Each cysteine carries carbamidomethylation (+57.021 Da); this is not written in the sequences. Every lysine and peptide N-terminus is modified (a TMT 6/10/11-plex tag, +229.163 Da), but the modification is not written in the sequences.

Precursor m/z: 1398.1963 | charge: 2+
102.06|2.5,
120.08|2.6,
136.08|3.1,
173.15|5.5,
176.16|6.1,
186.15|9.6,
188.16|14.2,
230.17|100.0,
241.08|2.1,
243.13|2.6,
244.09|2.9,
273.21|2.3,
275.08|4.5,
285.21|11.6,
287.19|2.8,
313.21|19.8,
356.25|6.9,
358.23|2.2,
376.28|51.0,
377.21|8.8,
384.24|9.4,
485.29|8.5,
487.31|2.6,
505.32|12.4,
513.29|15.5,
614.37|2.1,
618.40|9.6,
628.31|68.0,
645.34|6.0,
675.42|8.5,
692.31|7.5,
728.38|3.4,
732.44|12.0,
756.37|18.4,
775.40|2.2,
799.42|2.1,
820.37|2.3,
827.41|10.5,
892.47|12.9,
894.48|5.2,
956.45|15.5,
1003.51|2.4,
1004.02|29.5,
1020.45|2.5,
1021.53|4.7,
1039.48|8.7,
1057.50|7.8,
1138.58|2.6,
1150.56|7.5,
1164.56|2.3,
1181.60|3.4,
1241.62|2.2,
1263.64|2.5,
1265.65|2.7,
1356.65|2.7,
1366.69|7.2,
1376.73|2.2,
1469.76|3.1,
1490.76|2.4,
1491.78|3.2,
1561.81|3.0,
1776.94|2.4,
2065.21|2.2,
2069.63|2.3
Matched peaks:
- y1+ +K, 376.28
- y2+ +E, 505.32
- y3+ +L, 618.40
- y4+ +G, 675.42
- y5+ +G, 732.44
- y6+ +C, 892.47
- y7+ +E, 1021.53
- y8+ +E, 1150.56
- y9+ +I, 1263.64
- y10+ +L, 1376.73
- y11+ +N, 1490.76
- y12+ +A, 1561.81
- b1+ +M[+15.9949], 377.21
- b4+ +AED, 692.31
- b5+ +Q, 820.37
- b7+ +AE, 1020.45
- y2-H2O+, 487.31
- y7-H2O+, 1003.51
- b2-CH4SO+, 384.24
- b3-CH4SO+, 513.29
- b4-CH4SO+, 628.31
- b5-CH4SO+, 756.37
- b6-CH4SO+, 827.41
- b7-CH4SO+, 956.45
- b8-CH4SO+, 1057.50
- b10-CH4SO+, 1241.62
- int. CGG, 275.08
- imm(E), 102.06
- cleaved tag, 230.17
- y11+ M+1, 1491.78
Ranked matches:
1. M[+15.9949]AEDQAETIANLIEECGGLEK 99%
PTMs: oxidation on M1
Calculated monoisotopic mass: 2794.3771 Da
Matched intensity: 68%
Protein: Importin subunit alpha-3 (Kpna4, O35343)
Location: 441-461
Taxon: Mus musculus
Neutral mass: 2794.378 Da
Order not shown by the fragments: A2-D4, A6-E7, T8-I9

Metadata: Sample: Mus musculus. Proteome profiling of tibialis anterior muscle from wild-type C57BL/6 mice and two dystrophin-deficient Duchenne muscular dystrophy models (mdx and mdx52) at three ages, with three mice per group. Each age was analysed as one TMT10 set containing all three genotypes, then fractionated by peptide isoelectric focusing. Proteolysis was carried out with trypsin. Acquisition: HCD on Q Exactive.